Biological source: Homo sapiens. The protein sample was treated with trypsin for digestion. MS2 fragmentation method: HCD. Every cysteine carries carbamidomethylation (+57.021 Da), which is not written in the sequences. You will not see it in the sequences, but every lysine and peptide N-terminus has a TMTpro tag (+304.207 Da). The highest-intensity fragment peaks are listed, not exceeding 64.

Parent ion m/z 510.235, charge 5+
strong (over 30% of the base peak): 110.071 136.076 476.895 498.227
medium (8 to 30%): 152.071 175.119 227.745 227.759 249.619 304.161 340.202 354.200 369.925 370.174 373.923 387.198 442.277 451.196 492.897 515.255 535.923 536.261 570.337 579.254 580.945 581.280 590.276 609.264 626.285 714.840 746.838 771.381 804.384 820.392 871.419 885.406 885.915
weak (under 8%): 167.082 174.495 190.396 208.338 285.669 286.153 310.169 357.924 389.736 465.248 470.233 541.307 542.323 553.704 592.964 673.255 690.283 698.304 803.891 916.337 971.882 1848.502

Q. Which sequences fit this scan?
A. HQHM(ox)HDRDDLYAEQM(ox)ER
Posterior probability: 99%
Not ruled out: nothing close

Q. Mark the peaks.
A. 110.07 (immonium H) | 136.08 (immonium Y) | 175.12 (y1) | 285.67 (b2(2+)) | 286.15 (y2-H2O) | 304.16 (y2) | 354.20 (b3(2+)) | 387.20 (y3-CH4SO) | 442.28 (b1) | 451.20 (y3) | 498.23 (b9(3+)) | 515.26 (y4-CH4SO) | 535.92 (b10(3+)) | 536.26 (b10(3+) 13C) | 570.34 (b2) | 579.25 (y4) | 590.28 (b11(3+)) | 690.28 (y5-H2O) | 746.84 (b9(2+))

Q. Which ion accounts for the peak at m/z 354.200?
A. m/z 354.200 is b3(2+): the first 3 residues (HQH), charge 2+.

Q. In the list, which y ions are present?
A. y1, y2, y3 and y4.

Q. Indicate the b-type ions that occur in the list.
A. b1, b2, b3, b9, b10 and b11.